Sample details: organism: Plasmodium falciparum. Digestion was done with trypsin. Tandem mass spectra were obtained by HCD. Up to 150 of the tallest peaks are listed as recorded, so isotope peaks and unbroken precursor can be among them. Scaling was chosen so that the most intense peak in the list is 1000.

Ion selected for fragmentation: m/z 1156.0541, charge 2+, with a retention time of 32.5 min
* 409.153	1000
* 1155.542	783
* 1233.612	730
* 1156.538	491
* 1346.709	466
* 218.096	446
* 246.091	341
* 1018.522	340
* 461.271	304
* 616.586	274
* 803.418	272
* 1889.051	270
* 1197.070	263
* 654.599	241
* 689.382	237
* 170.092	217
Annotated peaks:
- b3, 409.153
- y11, 1233.612
- y12, 1346.709
- a2, 218.096
- b2, 246.091
- y9, 1018.522
- y4, 461.271
- y7, 803.418
- y6, 689.382
Proposed sequence: NMYLNNNTLTNTNNLDNSLK
Estimated confidence: good
Mods: none
Molecular formula: C95H155N29O36S
Precursor mass error: +1.1 ppm
Bond coverage: 8 of 19